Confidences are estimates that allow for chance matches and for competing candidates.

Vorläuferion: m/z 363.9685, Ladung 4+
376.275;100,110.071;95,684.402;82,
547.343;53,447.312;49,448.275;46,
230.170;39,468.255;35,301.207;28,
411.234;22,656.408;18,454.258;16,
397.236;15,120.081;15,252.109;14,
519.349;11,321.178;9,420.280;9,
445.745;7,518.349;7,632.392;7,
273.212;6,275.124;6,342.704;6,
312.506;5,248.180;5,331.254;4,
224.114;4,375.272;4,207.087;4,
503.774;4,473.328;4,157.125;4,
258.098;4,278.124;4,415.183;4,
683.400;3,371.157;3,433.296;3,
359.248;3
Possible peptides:
#1 [+229.1629]-AFVHHNAAK[+229.1629] - secure, 99%
Mods: a TMT 6/10/11-plex tag on the N-terminus and a TMT 6/10/11-plex tag on K9
Theoretical neutral mass: 1451.8403 Da
Error: +3.1 ppm
Share of listed intensity explained: 88%
Bond coverage: 8 of 8
Protein: Queuine tRNA-ribosyltransferase catalytic subunit 1 (CTHT_0038050, G0S897)
Location: 674-682
Species: Chaetomium thermophilum
Observed mass: 1451.845 Da
Order taken from the database: none
Ion assignments: 376.275 y1 | 110.071 imm. H | 684.402 b4 | 547.343 b3 | 447.312 y2 | 448.275 b2 | 230.170 tag ion | 468.255 b6++ | 301.207 b1 | 411.234 b5++ | 656.408 a4 | 120.081 imm. F | 252.109 internal HN | 519.349 a3 | 420.280 a2 | 518.349 y3 | 632.392 y4 | 273.212 a1 | 275.124 internal HH | 342.704 b4++ | 312.506 b6+++ | 224.114 internal HN-CO | 503.774 b7++ | 359.248 y1-NH3

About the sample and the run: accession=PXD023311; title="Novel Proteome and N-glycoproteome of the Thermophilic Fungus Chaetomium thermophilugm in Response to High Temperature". The sample analysed here came from Thermochaetoides thermophila. Sample details: strain: CGMCC 3.17990; material: mycelium; medium: CCM medium; time: 3 days growth; temperature: 30, 50 and 55 °C mixed in one TMT set; fraction: 2. Digestion was done with trypsin. MS/MS on Q Exactive Plus, fragmentation by HCD.